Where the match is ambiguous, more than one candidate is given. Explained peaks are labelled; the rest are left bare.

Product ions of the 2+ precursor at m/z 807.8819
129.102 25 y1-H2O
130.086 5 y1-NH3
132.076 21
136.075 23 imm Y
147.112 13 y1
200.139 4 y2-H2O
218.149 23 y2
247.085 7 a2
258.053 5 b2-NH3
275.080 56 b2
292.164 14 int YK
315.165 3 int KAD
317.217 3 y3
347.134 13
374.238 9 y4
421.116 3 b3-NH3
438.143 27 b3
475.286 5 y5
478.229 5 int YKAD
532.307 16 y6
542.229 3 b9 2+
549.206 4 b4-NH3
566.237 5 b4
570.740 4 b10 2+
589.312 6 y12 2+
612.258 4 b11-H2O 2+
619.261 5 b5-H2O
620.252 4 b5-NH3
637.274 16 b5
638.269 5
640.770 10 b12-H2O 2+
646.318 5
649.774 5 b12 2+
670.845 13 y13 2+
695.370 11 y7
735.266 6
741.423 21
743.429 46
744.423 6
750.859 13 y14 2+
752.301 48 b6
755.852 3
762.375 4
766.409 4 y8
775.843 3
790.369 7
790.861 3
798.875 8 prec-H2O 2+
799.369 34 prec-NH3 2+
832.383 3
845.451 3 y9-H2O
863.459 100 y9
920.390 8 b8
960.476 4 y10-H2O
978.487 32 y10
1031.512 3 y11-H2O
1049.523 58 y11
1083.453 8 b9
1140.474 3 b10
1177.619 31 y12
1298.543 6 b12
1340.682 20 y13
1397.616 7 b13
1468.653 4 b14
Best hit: NC[+57.0215]YKADPAYGTGVAK
Estimated probability: 0.99
Formula: C70H107N19O23S; Theoretical neutral mass: 1613.7508 Da; Backbone bonds with an ion: 14 of 14; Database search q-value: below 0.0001; Measured neutral mass: 1613.749 Da; Order taken from the database: none

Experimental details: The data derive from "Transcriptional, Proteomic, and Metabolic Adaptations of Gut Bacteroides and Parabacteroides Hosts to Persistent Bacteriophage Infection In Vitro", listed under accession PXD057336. The digest was prepared with trypsin. Fragmentation was carried out by HCD, with Orbitrap Exploris 480 as the instrument.